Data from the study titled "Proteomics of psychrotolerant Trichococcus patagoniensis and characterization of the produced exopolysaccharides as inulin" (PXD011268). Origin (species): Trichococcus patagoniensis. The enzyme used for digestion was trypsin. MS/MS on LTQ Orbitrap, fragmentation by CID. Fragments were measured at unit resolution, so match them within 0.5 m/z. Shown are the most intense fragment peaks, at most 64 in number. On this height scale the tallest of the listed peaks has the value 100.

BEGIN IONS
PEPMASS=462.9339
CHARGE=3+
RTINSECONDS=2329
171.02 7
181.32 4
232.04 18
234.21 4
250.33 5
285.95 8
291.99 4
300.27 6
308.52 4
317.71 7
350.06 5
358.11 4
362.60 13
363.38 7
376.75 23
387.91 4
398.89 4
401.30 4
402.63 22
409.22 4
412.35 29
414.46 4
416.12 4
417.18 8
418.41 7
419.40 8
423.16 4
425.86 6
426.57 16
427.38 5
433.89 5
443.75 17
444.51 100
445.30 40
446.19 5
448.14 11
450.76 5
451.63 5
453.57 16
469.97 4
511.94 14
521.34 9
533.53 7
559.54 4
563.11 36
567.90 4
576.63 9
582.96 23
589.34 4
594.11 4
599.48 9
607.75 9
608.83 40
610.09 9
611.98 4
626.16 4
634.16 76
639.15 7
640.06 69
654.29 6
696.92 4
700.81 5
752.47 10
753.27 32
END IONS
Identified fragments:
171.02 → b2
402.63 → y8²⁺
448.14 → y4
563.11 → y5
608.83 → y12²⁺
634.16 → y6
640.06 → b7
753.27 → b8
Candidate: AVVELAGIADITSK
Certainty: 0.99
Theoretical neutral mass: 1385.7766 Da
Mass error: +2.4 ppm
Matched intensity: 34%
Backbone bonds with an ion: 6 of 13
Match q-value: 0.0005
Measured neutral mass: 1385.780 Da
Order not fixed by the main ion series: A1-V2, V3-A6, I11-K14